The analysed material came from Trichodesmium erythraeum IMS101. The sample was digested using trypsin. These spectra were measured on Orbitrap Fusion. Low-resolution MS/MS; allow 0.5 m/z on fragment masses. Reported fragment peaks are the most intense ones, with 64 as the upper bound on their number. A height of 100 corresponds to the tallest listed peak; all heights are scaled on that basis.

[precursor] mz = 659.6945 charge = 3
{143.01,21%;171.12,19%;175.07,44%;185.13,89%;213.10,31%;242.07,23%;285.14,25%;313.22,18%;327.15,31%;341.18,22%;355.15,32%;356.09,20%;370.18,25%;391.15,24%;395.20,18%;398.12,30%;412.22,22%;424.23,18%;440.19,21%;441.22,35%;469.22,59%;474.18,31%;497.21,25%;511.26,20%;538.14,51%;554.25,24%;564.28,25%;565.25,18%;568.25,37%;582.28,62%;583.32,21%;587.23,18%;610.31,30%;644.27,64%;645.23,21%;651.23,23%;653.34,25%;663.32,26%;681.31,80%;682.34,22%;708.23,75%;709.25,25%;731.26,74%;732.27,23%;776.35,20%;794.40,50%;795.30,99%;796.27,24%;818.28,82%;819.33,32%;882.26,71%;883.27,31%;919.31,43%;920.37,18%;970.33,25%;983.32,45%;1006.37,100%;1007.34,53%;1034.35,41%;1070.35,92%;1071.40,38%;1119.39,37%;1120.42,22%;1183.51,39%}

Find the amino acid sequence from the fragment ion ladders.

The precursor at m/z 659.6945 with charge 3+ has a neutral mass of 1976.062 Da.

y ions read from the C-terminal end; the starting point is water plus a proton (19.018):
y1 175.07: +156.05 = R
y3 391.15: +216.08 = tentatively D + T, or E + S, order unknown
y4 538.14: +146.99 = possibly F, or M(+15.99)
y5 651.23: +113.09 = L/I
y6 708.23: +57.00 = G
y7 795.30: +87.07 = S
y8 882.26: +86.96 = S
y9 983.32: +101.06 = T
y10 1070.35: +87.03 = S
y11 1183.51: +113.16 = L/I
End of the y ladder to MH+: 793.56 = an unread stretch

Start at 1.007 (a proton) and follow the b series from the N-terminus:
b2 213.10: +212.09 = tentatively D + P, or L/I + V, order unknown
b(n) 327.15: +114.05 = possibly N, or G + G
b(n) 440.19: +113.04 = L/I
b(n) 497.21: +57.02 = G
b(n) 610.31: +113.10 = L/I
b(n) 681.31: +71.00 = A
b(n) 794.40: +113.09 = L/I

Partial sequence: [212.09 Da][114.05 Da]LGLALLSTSSGL[146.99 Da][216.08 Da]R. Mass does not tell L from I, so L stands for either.

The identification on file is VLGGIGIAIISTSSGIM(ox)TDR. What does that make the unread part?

VL accounts for the 212.09 gap (calc. 212.152).
GG accounts for the 114.05 gap (calc. 114.043).
M(ox) accounts for the 146.99 gap (calc. 147.035).
TD accounts for the 216.08 gap (calc. 216.075).
Total: 1976.061 Da calculated, 1976.062 Da from the precursor.

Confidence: 99%
Peak labels: y1 = 175.07; a2 = 185.13; b2 = 213.10; a3 = 242.07; b4 = 327.15; b8^2+ = 341.18; y3 = 391.15; a5 = 412.22; b5 = 440.19; b6 = 497.21; y4 = 538.14; b7 = 610.31; y5 = 651.23; a8 = 653.34; b8-H2O = 663.32; b8 = 681.31; b8 M+1 = 682.34; y6 = 708.23; y6 M+1 = 709.25; b9-H2O = 776.35; b9 = 794.40; y7 = 795.30; y7 M+1 = 796.27; y8 = 882.26; y8 M+1 = 883.27; y9 = 983.32; y10 = 1070.35; y10 M+1 = 1071.40; y11 = 1183.51